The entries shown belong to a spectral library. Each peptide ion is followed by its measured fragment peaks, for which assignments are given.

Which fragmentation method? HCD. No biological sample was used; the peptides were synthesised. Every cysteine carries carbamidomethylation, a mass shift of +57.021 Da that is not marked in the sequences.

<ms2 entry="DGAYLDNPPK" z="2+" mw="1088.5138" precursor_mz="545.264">
<peak_mz>120.081 127.050 129.102 130.086 136.076 145.061 147.113 156.029 159.077 171.113 173.056 175.119 184.108 189.123 195.113 198.087 199.071 199.107 207.113 212.103 213.124 216.098 218.150 219.149 226.081 226.154 230.077 235.108 244.093 244.165 247.144 249.159 268.129 277.154 286.139 292.128 312.156 323.208 329.184 339.167 341.218 343.161 357.178 379.159 381.216 392.180 393.214 407.155 437.255 438.235 440.214 444.243 455.261 506.225 536.237 553.264 570.288 586.249 626.314 683.372 829.412 842.386 846.435 917.472</peak_mz>
<i>1257 352 308 273 6235 1340 584 376 209 330 8252 185 201 251 207 275 1131 475 1213 215 224 1046 182 893 209 383 514 390 4385 2534 186 1117 281 459 322 257 228 657 191 396 10000 690 352 256 200 333 558 323 193 966 205 534 2405 328 222 477 2500 213 286 3843 237 509 2194 255</i>
<annotation>"" "" "y1-H2O+" "y1-NH3+" "imm. Y" "a2+" "y1+" "" "" "" "b2+" "" "int NP-CO" "" "int PP" "" "" "" "int AY-CO" "int NP" "" "a3+" "" "" "b3-H2O+" "y2-H2O+" "int DN" "int AY" "b3+" "y2+" "" "int YL-CO" "" "int YL" "" "int GAY" "" "y3-H2O+" "" "" "y3+" "int LDN" "" "a4+" "" "int YLD" "" "b4+" "" "y4-NH3+" "int LDNP" "" "y4+" "int YLDN" "" "y5-NH3+" "y5+" "" "" "y6+" "y7-NH3+" "" "y7+" "y8+"</annotation>
</ms2>
Conf.: 0.99

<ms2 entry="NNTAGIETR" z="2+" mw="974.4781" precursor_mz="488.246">
<peak_mz>155.082 175.119 184.072 188.102 195.040 201.098 203.066 211.083 212.066 216.098 229.093 267.109 268.104 269.088 276.166 285.117 295.103 296.086 297.121 312.130 313.112 323.681 330.140 338.146 339.129 356.152 365.198 366.140 367.122 374.202 383.167 384.155 401.179 405.209 422.220 422.714 424.146 427.212 436.217 440.213 440.710 449.211 453.702 457.229 462.214 470.236 470.728 471.222 479.241 479.736 518.293 537.233 554.257 557.304 575.314 646.351 672.331 729.389 747.399 773.381 844.416 854.399 861.445 871.427</peak_mz>
<i>175 382 1504 184 592 578 188 176 2793 502 6216 258 421 389 2206 179 518 433 169 2040 1083 219 1790 313 260 319 2698 506 219 179 1248 274 191 2708 1191 969 508 249 185 223 241 217 210 215 1313 173 2172 2546 2849 3005 1278 187 167 751 9990 10000 227 1035 7378 198 262 404 242 1115</i>
<annotation>"" "y1+" "" "int NT-CO" "" "a2+" "" "b2-H2O+" "b2-NH3+" "int NT" "b2+" "" "" "" "y2+" "" "" "" "" "b3-H2O+" "b3-NH3+" "y6++" "b3+" "" "" "" "y7-H2O++" "" "" "y7++" "b4-H2O+" "b4-NH3+" "b4+" "y3+" "y8-H2O++" "y8-NH3++" "" "" "" "" "" "" "" "" "" "" "" "" "precursor-H2O++" "precursor-NH3++" "y4+" "" "b6-NH3+" "y5-H2O+" "y5+" "y6+" "" "y7-H2O+" "y7+" "" "y8-NH3+" "" "y8+" ""</annotation>
</ms2>
Conf.: 0.99

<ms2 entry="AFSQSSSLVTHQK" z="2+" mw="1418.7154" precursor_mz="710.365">
<peak_mz>120.081 129.102 147.113 181.060 191.118 198.088 199.072 216.098 219.113 235.108 239.113 257.160 258.144 266.125 275.171 285.118 288.133 303.129 305.161 306.144 323.171 345.155 367.171 372.151 373.147 412.230 416.192 434.207 493.767 513.278 521.232 540.279 548.791 549.284 557.796 574.788 583.795 592.307 601.312 612.346 665.838 666.344 674.844 684.368 692.355 692.850 701.357 712.362 725.429 753.390 812.462 840.421 881.482 899.494 968.514 986.525 1055.519 1096.559 1097.560 1114.584 1166.582 1183.607 1184.594 1201.617</peak_mz>
<i>3499 357 586 611 8882 703 533 3674 5840 420 515 865 1134 611 1764 603 781 1107 1025 1641 734 349 616 386 390 3457 819 386 589 5879 588 332 1353 2006 848 1190 524 1711 4053 3250 353 575 1055 353 369 461 832 480 1984 429 3464 834 358 5166 895 10000 387 343 1344 1317 440 390 686 4597</i>
<annotation>"imm. F" "y1-H2O+" "y1+" "" "a2+" "int SQ-H2O" "" "int SQ" "b2+" "int FS" "int TH" "y2-H2O+" "y2-NH3+" "int HQ" "y2+" "int SQS-H2O" "b3-H2O+" "int SQS" "" "b3+" "" "" "int THQ" "" "" "y3+" "b4-H2O+" "b4+" "y9++" "y4+" "b5+" "" "y10-H2O++" "y10-NH3++" "y10++" "" "" "y11-H2O++" "y11++" "y5+" "y12-H2O++" "y12-H2O++ iso1" "y12++" "" "" "" "precursor-H2O++" "" "y6+" "" "y7+" "" "y8-H2O+" "y8+" "y9-H2O+" "y9+" "" "" "y10-NH3+" "y10+" "" "y11-H2O+" "y11-NH3+" "y11+"</annotation>
</ms2>
Conf.: 0.99